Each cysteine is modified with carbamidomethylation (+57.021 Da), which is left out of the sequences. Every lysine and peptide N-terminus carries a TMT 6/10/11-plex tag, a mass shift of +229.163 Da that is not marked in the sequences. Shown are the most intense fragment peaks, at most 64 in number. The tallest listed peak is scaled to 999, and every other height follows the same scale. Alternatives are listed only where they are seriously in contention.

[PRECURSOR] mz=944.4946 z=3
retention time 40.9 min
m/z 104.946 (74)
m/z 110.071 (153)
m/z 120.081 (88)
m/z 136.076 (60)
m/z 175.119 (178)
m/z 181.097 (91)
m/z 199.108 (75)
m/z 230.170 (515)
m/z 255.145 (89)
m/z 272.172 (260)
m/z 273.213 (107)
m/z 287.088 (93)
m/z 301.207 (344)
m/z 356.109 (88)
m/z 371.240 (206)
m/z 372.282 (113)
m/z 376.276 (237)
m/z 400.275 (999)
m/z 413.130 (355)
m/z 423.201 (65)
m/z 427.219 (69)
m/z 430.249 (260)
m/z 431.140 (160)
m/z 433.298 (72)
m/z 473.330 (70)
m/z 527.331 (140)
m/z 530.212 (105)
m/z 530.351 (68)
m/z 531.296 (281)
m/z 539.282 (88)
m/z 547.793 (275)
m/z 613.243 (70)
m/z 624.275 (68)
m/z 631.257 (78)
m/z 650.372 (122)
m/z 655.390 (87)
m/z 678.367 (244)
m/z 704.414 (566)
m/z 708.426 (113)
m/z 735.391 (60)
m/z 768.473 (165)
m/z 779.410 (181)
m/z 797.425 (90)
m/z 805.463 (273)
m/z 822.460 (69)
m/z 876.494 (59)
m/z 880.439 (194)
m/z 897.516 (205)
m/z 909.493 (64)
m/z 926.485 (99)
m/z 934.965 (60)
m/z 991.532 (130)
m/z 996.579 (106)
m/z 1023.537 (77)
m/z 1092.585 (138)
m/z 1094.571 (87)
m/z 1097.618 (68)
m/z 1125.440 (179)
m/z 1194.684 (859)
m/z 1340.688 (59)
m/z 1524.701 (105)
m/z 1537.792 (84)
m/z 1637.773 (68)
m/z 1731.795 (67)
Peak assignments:
175.119  y(1)
272.172  y(2)
371.240  y(3)
527.331  y(5)
655.390  y(6)
768.473  y(7)
897.516  y(8)
996.579  y(9)
1097.618  y(10)
1194.684  y(11)
1537.792  y(14)
301.207  b(1)
400.275  b(2)
708.426  b(5)
822.460  b(6)
909.493  b(7)
1023.537  b(8)
1094.571  b(9)
1524.701  b(13)
1637.773  b(14)
255.145  y(2)-NH3
273.213  a(1)
372.282  a(2)
181.097  internal PT-H2O
199.108  internal PT
423.201  internal PPNN
427.219  internal DLPT
431.140  internal AEDD
624.275  internal PPNNSN
230.170  tag ion
Proposed peptides:
1) AVPPNNSNAAEDDLPTVELQGVVPR (confidence 0.99)
Modified residues: only the fixed ones
Molecular formula: C119[13C]4H200N33[15N]O42
Calculated monoisotopic mass: 2830.4664 Da
Matched intensity: 53%
Bonds covered: 19 of 24
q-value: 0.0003
From protein: Coagulation factor XIII A chain (F13A1, P00488)
Species: Homo sapiens
Residues the ladder does not order: P3-N5, A10-E11, G21-V22

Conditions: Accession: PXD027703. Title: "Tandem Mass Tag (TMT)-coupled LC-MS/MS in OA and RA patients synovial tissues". Organism of origin: Homo sapiens. The proteins had been digested by trypsin. Recorded with HCD fragmentation (instrument: Q Exactive).